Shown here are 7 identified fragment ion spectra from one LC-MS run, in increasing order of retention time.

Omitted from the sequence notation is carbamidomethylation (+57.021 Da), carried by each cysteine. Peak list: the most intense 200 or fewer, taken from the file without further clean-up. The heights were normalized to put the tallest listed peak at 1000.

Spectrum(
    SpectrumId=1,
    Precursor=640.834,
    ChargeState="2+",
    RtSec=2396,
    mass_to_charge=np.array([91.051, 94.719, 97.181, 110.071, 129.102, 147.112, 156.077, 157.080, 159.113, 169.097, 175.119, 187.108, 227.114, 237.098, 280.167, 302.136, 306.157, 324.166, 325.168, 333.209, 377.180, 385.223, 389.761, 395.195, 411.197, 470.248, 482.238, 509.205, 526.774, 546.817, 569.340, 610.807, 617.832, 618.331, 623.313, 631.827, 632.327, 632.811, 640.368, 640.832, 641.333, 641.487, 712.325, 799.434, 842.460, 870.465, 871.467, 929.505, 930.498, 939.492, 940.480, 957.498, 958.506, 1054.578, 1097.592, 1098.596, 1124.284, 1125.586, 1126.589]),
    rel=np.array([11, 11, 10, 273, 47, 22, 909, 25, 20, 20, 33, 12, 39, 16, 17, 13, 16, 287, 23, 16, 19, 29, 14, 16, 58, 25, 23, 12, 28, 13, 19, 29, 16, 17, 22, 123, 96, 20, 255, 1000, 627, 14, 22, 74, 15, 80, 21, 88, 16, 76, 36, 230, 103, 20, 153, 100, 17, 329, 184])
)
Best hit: VERAITEASPAH
Confidence: almost certain
Monoisotopic mass: 1279.6521 Da | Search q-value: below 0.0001 | Protein: Prostaglandin E synthase 2 (PTGES2, Q9H7Z7) | Location: 366-377
Ion assignments:
| m/z | ion |
|---|---|
| 156.077 | y1 |
| 227.114 | y2 |
| 324.166 | y3 |
| 411.197 | y4 |
| 482.238 | y5 |
| 712.325 | y7 |
| 526.774 | y10++ |
| 385.223 | b3 |
| 569.340 | b5 |
| 799.434 | b7 |
| 870.465 | b8 |
| 957.498 | b9 |
| 1125.586 | b11 |
| 306.157 | y3-H2O |
| 939.492 | b9-H2O |
| 940.480 | b9-NH3 |
| 470.248 | b9-H2O++ |
| 929.505 | a9 |
| 1097.592 | a11 |
| 631.827 | precursor-H2O++ |
| 640.832 | precursor++ |
| 169.097 | PA internal |
| 302.136 | TEA internal |
| 110.071 | imm(H) |
| 157.080 | y1 isotope |
| 325.168 | y3 isotope |
| 632.327 | precursor-H2O++ isotope |
| 641.333 | precursor++ isotope |
| 871.467 | b8 isotope |
| 958.506 | b9 isotope |
| 1098.596 | a11 isotope |
| 1126.589 | b11 isotope |

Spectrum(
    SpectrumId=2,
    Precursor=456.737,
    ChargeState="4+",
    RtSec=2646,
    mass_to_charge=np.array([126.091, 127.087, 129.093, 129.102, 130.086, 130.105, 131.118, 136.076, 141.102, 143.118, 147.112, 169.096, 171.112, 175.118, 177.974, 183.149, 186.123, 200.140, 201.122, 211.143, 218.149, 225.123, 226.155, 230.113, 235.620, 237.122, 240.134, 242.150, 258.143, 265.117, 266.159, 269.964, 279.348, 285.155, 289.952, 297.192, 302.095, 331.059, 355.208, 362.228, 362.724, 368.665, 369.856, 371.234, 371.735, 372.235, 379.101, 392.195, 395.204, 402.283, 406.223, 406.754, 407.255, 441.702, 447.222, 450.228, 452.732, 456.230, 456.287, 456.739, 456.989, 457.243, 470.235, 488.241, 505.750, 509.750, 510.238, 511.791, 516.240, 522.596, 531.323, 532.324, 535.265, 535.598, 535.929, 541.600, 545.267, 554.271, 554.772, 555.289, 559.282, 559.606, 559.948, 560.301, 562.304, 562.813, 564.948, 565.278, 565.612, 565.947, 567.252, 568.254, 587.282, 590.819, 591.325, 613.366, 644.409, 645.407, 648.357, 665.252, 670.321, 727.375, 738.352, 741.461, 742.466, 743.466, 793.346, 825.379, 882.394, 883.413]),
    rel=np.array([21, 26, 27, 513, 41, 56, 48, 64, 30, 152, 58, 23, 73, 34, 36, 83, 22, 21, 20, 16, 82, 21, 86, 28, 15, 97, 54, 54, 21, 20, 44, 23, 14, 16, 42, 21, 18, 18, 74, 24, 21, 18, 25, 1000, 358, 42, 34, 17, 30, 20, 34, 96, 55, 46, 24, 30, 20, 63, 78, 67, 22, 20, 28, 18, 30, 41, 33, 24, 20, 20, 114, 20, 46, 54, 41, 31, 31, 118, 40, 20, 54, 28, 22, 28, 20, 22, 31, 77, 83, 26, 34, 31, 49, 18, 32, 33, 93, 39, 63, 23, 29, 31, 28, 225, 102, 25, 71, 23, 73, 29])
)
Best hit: LQEKFAPKGPEEDHKA
Confidence: highly likely
Monoisotopic mass: 1822.9214 Da | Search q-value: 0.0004 | Protein: Ubiquinol-cytochrome c reductase complex assembly factor 2 (UQCC2, Q9BRT2) | Location: 111-126
Ion assignments:
| m/z | ion |
|---|---|
| 218.149 | y2 |
| 355.208 | y3 |
| 470.235 | y4 |
| 235.620 | y4++ |
| 825.379 | y7 |
| 882.394 | y8 |
| 441.702 | y8++ |
| 505.750 | y9++ |
| 554.271 | y10++ |
| 369.856 | y10+++ |
| 727.375 | y13++ |
| 242.150 | b2 |
| 200.140 | y2-H2O |
| 201.122 | y2-NH3 |
| 545.267 | y10-H2O++ |
| 225.123 | b2-NH3 |
| 456.739 | precursor++++ |
| 456.989 | precursor++++ isotope |
| 457.243 | precursor++++ 2nd isotope |
| 554.772 | y10++ isotope |

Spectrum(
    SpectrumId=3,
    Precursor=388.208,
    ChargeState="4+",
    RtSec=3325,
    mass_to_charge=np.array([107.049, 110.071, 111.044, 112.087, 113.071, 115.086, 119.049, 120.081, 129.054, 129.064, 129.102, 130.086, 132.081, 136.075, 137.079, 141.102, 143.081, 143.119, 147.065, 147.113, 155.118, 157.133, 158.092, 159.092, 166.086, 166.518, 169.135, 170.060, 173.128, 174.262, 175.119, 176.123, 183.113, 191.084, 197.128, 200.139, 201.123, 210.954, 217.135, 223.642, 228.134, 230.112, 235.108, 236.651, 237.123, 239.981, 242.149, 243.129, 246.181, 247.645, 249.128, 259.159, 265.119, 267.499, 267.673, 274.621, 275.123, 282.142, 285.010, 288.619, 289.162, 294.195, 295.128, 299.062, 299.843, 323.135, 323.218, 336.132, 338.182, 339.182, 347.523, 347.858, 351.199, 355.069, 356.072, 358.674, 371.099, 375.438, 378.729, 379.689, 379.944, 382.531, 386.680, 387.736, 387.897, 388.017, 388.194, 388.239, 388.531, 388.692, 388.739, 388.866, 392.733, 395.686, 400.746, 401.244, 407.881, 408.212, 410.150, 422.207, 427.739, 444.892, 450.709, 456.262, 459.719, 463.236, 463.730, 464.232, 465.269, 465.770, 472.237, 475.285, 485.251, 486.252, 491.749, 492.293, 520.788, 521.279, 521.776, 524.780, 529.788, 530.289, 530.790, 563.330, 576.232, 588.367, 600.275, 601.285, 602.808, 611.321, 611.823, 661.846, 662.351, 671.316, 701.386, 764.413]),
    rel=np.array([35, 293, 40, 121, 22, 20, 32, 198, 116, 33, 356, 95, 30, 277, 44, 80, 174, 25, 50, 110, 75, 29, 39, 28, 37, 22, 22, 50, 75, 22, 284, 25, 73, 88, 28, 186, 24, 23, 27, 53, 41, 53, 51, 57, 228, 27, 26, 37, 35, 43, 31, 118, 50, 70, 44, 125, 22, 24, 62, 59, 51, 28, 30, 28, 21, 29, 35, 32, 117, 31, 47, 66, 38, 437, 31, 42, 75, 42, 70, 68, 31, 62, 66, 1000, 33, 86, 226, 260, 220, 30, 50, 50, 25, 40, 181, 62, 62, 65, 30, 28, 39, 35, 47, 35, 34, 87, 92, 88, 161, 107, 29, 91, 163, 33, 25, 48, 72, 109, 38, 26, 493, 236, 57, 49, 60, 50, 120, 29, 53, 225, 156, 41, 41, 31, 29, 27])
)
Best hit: NITYEELRNKNR
Confidence: almost certain
Monoisotopic mass: 1548.8009 Da | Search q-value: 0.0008 | Protein: OCIA domain-containing protein 1 (OCIAD1, Q9NX40) | Location: 196-207
Ion assignments:
| m/z | ion |
|---|---|
| 175.119 | y1 |
| 289.162 | y2 |
| 400.746 | y6++ |
| 267.499 | y6+++ |
| 465.269 | y7++ |
| 529.788 | y8++ |
| 611.321 | y9++ |
| 407.881 | y9+++ |
| 661.846 | y10++ |
| 228.134 | b2 |
| 158.092 | y1-NH3 |
| 456.262 | y7-H2O++ |
| 520.788 | y8-H2O++ |
| 521.279 | y8-NH3++ |
| 602.808 | y9-NH3++ |
| 200.139 | a2 |
| 112.087 | imm(R-NH3) |
| 136.075 | imm(Y) |
| 137.079 | imm(Y) isotope |
| 176.123 | y1 isotope |
| 401.244 | y6++ isotope |
| 408.212 | y9+++ isotope |
| 465.770 | y7++ isotope |
| 521.776 | y8-NH3++ isotope |
| 530.289 | y8++ isotope |
| 530.790 | y8++ 2nd isotope |
| 611.823 | y9++ isotope |
| 662.351 | y10++ isotope |

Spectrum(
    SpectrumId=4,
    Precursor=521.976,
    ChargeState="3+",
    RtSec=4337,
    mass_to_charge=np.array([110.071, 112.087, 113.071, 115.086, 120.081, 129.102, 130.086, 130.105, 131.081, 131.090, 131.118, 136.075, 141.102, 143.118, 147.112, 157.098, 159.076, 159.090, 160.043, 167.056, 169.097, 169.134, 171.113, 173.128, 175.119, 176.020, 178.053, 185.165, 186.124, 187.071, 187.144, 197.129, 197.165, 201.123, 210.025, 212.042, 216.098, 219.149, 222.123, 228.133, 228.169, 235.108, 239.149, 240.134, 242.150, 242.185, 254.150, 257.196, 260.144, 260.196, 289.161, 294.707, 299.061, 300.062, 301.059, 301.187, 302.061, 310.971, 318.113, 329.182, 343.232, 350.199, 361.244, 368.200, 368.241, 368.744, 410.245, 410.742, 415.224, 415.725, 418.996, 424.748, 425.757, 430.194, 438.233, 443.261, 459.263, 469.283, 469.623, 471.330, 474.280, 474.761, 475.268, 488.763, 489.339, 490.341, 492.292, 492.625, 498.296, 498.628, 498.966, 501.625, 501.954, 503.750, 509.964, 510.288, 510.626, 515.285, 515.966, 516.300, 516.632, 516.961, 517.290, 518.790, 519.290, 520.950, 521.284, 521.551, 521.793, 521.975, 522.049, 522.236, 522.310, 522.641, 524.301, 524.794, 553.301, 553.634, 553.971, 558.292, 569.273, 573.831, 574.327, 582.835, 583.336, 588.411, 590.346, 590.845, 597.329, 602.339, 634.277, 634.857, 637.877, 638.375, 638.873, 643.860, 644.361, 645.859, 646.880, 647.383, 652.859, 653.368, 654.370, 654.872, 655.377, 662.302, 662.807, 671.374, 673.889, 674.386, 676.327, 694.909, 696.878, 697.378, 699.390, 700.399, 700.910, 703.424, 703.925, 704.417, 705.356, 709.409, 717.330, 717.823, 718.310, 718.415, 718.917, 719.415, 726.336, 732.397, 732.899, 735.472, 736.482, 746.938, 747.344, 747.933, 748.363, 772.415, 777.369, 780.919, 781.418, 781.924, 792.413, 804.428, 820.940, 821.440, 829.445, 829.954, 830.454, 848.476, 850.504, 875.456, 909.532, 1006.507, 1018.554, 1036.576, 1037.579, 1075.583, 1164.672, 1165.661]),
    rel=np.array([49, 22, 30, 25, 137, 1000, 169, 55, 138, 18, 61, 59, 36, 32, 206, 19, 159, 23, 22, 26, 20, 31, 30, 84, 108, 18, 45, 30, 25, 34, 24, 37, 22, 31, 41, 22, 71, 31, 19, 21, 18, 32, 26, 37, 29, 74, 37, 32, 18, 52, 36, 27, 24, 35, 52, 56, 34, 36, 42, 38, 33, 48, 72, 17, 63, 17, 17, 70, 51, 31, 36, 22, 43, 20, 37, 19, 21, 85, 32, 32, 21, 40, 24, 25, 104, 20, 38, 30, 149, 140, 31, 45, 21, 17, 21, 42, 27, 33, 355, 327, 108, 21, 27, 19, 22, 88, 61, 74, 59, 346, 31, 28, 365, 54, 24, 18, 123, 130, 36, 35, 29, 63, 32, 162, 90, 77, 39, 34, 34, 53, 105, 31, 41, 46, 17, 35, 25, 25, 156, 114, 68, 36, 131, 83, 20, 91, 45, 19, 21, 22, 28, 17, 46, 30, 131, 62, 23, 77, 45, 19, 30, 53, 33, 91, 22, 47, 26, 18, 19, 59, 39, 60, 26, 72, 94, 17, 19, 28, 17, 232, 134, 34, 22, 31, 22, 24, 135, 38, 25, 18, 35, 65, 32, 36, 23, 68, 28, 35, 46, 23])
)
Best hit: ASIKKGEDFVKTLK
Confidence: almost certain
Monoisotopic mass: 1562.9032 Da | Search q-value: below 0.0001 | Protein: Malate dehydrogenase, mitochondrial (MDH2, P40926) | Location: 325-338
Ion assignments:
| m/z | ion |
|---|---|
| 147.112 | y1 |
| 260.196 | y2 |
| 361.244 | y3 |
| 489.339 | y4 |
| 588.411 | y5 |
| 294.707 | y5++ |
| 735.472 | y6 |
| 368.241 | y6++ |
| 850.504 | y7 |
| 425.757 | y7++ |
| 1036.576 | y9 |
| 518.790 | y9++ |
| 1164.672 | y10 |
| 582.835 | y10++ |
| 646.880 | y11++ |
| 703.424 | y12++ |
| 469.283 | y12+++ |
| 746.938 | y13++ |
| 498.296 | y13+++ |
| 159.076 | b2 |
| 829.445 | b8 |
| 415.224 | b8++ |
| 488.763 | b9++ |
| 1075.583 | b10 |
| 602.339 | b11++ |
| 652.859 | b12++ |
| 709.409 | b13++ |
| 129.102 | y1-H2O |
| 130.086 | y1-NH3 |
| 242.185 | y2-H2O |
| 343.232 | y3-H2O |
| 471.330 | y4-H2O |
| 1018.554 | y9-H2O |
| 573.831 | y10-H2O++ |
| 637.877 | y11-H2O++ |
| 638.375 | y11-NH3++ |
| 694.909 | y12-NH3++ |
| 254.150 | b3-H2O |
| 643.860 | b12-H2O++ |
| 131.081 | a2 |
| 515.966 | precursor-H2O+++ |
| 521.975 | precursor+++ |
| 430.194 | KGED internal |
| 443.261 | KKGE internal |
| 120.081 | imm(F) |
| 130.105 | y1-H2O isotope |
| 131.090 | y1-NH3 isotope |
| 368.744 | y6++ isotope |
| 415.725 | b8++ isotope |
| 490.341 | y4 isotope |
| 498.628 | y13+++ isotope |
| 498.966 | y13+++ 2nd isotope |
| 516.300 | precursor-H2O+++ isotope |
| 516.632 | precursor-H2O+++ 2nd isotope |
| 516.961 | precursor-H2O+++ 3rd isotope |
| 519.290 | y9++ isotope |
| 522.310 | precursor+++ isotope |
| 522.641 | precursor+++ 2nd isotope |
| 574.327 | y10-H2O++ isotope |
| 583.336 | y10++ isotope |
| 638.873 | y11-NH3++ isotope |
| 644.361 | b12-H2O++ isotope |
| 647.383 | y11++ isotope |
| 703.925 | y12++ isotope |
| 736.482 | y6 isotope |
| 830.454 | b8 isotope |
| 1037.579 | y9 isotope |

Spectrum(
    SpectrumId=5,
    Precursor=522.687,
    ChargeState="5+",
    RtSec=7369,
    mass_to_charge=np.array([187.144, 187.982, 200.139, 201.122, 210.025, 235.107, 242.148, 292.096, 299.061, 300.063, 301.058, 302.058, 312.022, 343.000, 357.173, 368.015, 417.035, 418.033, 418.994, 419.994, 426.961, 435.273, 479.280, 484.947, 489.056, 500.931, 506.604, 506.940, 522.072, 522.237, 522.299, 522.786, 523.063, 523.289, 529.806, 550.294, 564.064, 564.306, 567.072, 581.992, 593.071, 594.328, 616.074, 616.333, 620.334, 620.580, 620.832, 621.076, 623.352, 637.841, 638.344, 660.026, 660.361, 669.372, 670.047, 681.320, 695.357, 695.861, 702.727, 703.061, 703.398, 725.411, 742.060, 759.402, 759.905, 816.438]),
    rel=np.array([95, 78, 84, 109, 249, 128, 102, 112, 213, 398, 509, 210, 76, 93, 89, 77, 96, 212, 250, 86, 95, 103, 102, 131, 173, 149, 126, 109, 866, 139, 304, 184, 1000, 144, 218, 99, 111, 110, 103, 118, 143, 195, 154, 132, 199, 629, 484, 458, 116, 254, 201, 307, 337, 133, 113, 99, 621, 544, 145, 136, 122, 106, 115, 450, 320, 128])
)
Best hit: LQDFKSFLLKDSETSQRLANLR
Confidence: almost certain
Monoisotopic mass: 2608.3973 Da | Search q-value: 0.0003 | Protein: Serine hydroxymethyltransferase, mitochondrial (SHMT2, P34897) | Location: 465-486
Ion assignments:
| m/z | ion |
|---|---|
| 479.280 | y8++ |
| 529.806 | y9++ |
| 594.328 | y10++ |
| 637.841 | y11++ |
| 695.357 | y12++ |
| 759.402 | y13++ |
| 506.604 | y13+++ |
| 581.992 | y15+++ |
| 660.026 | y17+++ |
| 702.727 | y18+++ |
| 242.148 | b2 |
| 357.173 | b3 |
| 506.940 | y13+++ isotope |
| 638.344 | y11++ isotope |
| 660.361 | y17+++ isotope |
| 695.861 | y12++ isotope |
| 703.061 | y18+++ isotope |
| 703.398 | y18+++ 2nd isotope |
| 759.905 | y13++ isotope |

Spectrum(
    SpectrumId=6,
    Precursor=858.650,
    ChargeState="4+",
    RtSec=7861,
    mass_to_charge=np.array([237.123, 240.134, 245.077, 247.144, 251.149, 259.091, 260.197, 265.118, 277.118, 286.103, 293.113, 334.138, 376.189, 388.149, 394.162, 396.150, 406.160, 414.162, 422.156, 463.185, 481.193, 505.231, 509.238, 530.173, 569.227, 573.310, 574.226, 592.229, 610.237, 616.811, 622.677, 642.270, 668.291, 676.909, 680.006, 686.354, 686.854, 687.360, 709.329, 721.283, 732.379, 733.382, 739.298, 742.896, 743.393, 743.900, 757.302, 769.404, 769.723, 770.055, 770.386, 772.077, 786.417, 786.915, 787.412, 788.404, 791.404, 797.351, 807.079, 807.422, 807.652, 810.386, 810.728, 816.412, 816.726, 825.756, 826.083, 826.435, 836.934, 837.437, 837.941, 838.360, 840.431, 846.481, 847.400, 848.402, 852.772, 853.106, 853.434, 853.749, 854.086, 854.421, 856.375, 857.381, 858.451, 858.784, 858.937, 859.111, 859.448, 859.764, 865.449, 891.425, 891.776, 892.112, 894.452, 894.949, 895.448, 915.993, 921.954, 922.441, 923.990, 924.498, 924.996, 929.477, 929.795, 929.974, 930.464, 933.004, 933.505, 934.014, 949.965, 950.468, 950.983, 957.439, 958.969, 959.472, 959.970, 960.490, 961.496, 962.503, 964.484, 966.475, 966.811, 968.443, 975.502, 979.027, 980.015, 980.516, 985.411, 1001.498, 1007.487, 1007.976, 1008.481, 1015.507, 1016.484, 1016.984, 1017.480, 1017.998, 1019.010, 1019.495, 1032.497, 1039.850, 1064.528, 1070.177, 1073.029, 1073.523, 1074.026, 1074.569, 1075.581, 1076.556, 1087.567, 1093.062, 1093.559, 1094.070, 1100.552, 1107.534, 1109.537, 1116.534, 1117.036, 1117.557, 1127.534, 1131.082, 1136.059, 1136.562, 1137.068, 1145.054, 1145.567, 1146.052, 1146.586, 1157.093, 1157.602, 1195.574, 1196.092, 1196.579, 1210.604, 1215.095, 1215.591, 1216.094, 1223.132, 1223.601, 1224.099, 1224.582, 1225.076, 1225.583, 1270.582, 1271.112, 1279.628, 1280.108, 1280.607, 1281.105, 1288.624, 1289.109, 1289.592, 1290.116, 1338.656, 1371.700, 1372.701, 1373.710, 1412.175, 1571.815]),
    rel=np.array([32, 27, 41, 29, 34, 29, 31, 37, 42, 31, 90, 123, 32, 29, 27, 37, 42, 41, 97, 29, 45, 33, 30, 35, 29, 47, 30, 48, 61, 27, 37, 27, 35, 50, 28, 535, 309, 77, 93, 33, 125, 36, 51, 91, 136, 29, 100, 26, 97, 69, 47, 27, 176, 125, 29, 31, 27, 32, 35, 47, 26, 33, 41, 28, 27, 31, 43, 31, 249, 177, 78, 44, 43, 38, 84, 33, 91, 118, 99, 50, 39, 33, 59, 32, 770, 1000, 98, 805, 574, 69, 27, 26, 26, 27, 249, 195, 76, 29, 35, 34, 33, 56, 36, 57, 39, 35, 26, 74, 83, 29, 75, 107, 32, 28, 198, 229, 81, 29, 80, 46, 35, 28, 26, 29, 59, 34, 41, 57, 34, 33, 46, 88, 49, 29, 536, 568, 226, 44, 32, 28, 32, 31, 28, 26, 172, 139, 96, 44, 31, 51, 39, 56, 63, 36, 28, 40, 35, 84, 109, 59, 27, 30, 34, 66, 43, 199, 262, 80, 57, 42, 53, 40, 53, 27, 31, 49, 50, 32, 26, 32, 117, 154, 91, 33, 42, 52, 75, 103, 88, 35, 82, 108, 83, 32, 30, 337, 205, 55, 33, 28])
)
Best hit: STYEEFVEGTGSLDEDTSLPEGLKDWNKER
Confidence: almost certain
Monoisotopic mass: 3430.5689 Da | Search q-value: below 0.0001 | Protein: Mitochondrial inner membrane m-AAA protease component AFG3L2 (AFG3L2, Q9Y4W6) | Location: 754-783
Ion assignments:
| m/z | ion |
|---|---|
| 732.379 | y5 |
| 847.400 | y6 |
| 975.502 | y7 |
| 573.310 | y9++ |
| 1371.700 | y11 |
| 686.354 | y11++ |
| 742.896 | y12++ |
| 1571.815 | y13 |
| 786.417 | y13++ |
| 836.934 | y14++ |
| 894.452 | y15++ |
| 958.969 | y16++ |
| 1016.484 | y17++ |
| 1073.029 | y18++ |
| 1116.534 | y19++ |
| 1145.054 | y20++ |
| 1195.574 | y21++ |
| 1224.099 | y22++ |
| 1288.624 | y23++ |
| 481.193 | b4 |
| 610.237 | b5 |
| 757.302 | b6 |
| 856.375 | b7 |
| 985.411 | b8 |
| 949.965 | y16-H2O++ |
| 950.468 | y16-NH3++ |
| 1007.487 | y17-H2O++ |
| 1007.976 | y17-NH3++ |
| 1064.528 | y18-NH3++ |
| 1107.534 | y19-H2O++ |
| 1136.059 | y20-H2O++ |
| 1215.095 | y22-H2O++ |
| 1280.108 | y23-NH3++ |
| 334.138 | b3-H2O |
| 463.185 | b4-H2O |
| 592.229 | b5-H2O |
| 739.298 | b6-H2O |
| 838.360 | b7-H2O |
| 237.123 | TY-CO internal |
| 245.077 | DE internal |
| 247.144 | FV internal |
| 259.091 | EE internal |
| 265.118 | TY internal |
| 277.118 | EF internal |
| 293.113 | YE internal |
| 376.189 | EFV internal |
| 388.149 | EEF-H2O internal |
| 394.162 | TYE internal |
| 406.160 | EEF internal |
| 422.156 | YEE internal |
| 505.231 | EEFV internal |
| 569.227 | YEEF internal |
| 686.854 | y11++ isotope |
| 687.360 | y11++ 2nd isotope |
| 733.382 | y5 isotope |
| 743.393 | y12++ isotope |
| 743.900 | y12++ 2nd isotope |
| 786.915 | y13++ isotope |
| 787.412 | y13++ 2nd isotope |
| 837.437 | y14++ isotope |
| 837.941 | y14++ 2nd isotope |
| 848.402 | y6 isotope |
| 857.381 | b7 isotope |
| 894.949 | y15++ isotope |
| 895.448 | y15++ 2nd isotope |
| 959.472 | y16++ isotope |
| 959.970 | y16++ 2nd isotope |
| 1008.481 | y17-NH3++ isotope |
| 1016.984 | y17++ isotope |
| 1017.480 | y17++ 2nd isotope |
| 1073.523 | y18++ isotope |
| 1074.026 | y18++ 2nd isotope |
| 1117.036 | y19++ isotope |
| 1136.562 | y20-H2O++ isotope |
| 1137.068 | y20-H2O++ 2nd isotope |
| 1215.591 | y22-H2O++ isotope |
| 1216.094 | y22-H2O++ 2nd isotope |
| 1280.607 | y23-NH3++ isotope |
| 1281.105 | y23-NH3++ 2nd isotope |
| 1372.701 | y11 isotope |
| 1373.710 | y11 2nd isotope |

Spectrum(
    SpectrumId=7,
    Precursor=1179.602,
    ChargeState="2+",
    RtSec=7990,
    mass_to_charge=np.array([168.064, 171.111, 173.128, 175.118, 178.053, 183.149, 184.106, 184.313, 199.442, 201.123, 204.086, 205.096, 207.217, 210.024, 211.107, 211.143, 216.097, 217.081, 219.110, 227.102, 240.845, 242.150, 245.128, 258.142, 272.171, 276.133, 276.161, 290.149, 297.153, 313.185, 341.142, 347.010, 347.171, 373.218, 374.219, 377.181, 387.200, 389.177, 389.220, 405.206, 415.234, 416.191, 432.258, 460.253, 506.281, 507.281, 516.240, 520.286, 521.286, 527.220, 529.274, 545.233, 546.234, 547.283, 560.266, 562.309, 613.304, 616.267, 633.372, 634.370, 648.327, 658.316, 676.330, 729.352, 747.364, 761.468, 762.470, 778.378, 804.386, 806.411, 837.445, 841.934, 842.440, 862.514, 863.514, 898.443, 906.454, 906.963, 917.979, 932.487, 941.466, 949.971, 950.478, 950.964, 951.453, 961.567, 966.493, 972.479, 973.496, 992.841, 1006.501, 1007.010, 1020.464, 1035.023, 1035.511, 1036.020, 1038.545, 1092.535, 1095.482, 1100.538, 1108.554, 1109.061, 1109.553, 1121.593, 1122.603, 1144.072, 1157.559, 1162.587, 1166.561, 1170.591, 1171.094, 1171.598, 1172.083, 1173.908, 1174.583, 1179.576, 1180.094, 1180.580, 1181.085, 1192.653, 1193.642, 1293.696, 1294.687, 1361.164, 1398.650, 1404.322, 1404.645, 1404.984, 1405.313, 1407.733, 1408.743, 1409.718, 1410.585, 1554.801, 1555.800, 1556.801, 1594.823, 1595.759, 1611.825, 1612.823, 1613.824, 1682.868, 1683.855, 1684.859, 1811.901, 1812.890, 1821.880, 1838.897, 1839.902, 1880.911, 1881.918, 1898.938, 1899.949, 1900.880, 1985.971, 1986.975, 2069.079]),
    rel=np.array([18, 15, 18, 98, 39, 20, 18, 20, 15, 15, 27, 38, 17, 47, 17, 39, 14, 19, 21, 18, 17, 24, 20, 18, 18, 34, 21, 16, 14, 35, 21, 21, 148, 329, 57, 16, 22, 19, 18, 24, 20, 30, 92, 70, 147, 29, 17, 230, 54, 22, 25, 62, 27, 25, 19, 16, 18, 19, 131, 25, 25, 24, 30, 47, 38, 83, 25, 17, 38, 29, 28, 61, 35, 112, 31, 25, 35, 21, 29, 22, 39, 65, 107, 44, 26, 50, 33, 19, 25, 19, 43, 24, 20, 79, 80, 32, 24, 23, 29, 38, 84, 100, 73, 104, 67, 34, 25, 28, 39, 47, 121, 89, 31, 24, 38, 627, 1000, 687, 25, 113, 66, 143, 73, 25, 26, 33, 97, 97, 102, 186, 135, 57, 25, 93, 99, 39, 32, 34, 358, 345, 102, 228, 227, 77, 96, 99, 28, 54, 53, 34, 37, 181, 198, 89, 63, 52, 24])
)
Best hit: AAFGLSEAGFNTACVTKLFPTR
Confidence: almost certain
Monoisotopic mass: 2357.1838 Da | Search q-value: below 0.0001 | Protein: Succinate dehydrogenase [ubiquinone] flavoprotein subunit, mitochondrial (SDHA, P31040) | Location: 76-97
Ion assignments:
| m/z | ion |
|---|---|
| 175.118 | y1 |
| 276.161 | y2 |
| 373.218 | y3 |
| 520.286 | y4 |
| 633.372 | y5 |
| 761.468 | y6 |
| 862.514 | y7 |
| 961.567 | y8 |
| 1121.593 | y9 |
| 1192.653 | y10 |
| 1293.696 | y11 |
| 1407.733 | y12 |
| 1554.801 | y13 |
| 1611.825 | y14 |
| 806.411 | y14++ |
| 1682.868 | y15 |
| 841.934 | y15++ |
| 1811.901 | y16 |
| 906.454 | y16++ |
| 1898.938 | y17 |
| 949.971 | y17++ |
| 1006.501 | y18++ |
| 1035.023 | y19++ |
| 1108.554 | y20++ |
| 1144.072 | y21++ |
| 290.149 | b3 |
| 347.171 | b4 |
| 460.253 | b5 |
| 547.283 | b6 |
| 676.330 | b7 |
| 747.364 | b8 |
| 804.386 | b9 |
| 951.453 | b10 |
| 1838.897 | b18 |
| 1985.971 | b19 |
| 1092.535 | b21++ |
| 1880.911 | y17-H2O |
| 941.466 | y17-NH3++ |
| 529.274 | b6-H2O |
| 658.316 | b7-H2O |
| 729.352 | b8-H2O |
| 1821.880 | b18-NH3 |
| 432.258 | a5 |
| 1170.591 | precursor-H2O++ |
| 1171.094 | precursor-NH3++ |
| 171.111 | GL internal |
| 173.128 | LS-CO internal |
| 201.123 | LS internal |
| 205.096 | FG internal |
| 216.097 | NT internal |
| 217.081 | SE internal |
| 219.110 | AF internal |
| 245.128 | FP internal |
| 258.142 | GLS internal |
| 276.133 | AFG internal |
| 389.220 | AFGL internal |
| 374.219 | y3 isotope |
| 521.286 | y4 isotope |
| 634.370 | y5 isotope |
| 762.470 | y6 isotope |
| 842.440 | y15++ isotope |
| 863.514 | y7 isotope |
| 906.963 | y16++ isotope |
| 950.478 | y17++ isotope |
| 1007.010 | y18++ isotope |
| 1109.061 | y20++ isotope |
| 1109.553 | y20++ 2nd isotope |
| 1122.603 | y9 isotope |
| 1171.598 | precursor-NH3++ isotope |
| 1408.743 | y12 isotope |
| 1555.800 | y13 isotope |
| 1556.801 | y13 2nd isotope |
| 1612.823 | y14 isotope |
| 1613.824 | y14 2nd isotope |
| 1812.890 | y16 isotope |
| 1839.902 | b18 isotope |
| 1881.918 | y17-H2O isotope |
| 1899.949 | y17 isotope |
| 1986.975 | b19 isotope |

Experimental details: The study covers Homo sapiens and Mus musculus. The proteins were cleaved with trypsin. Acquisition was done on Q Exactive.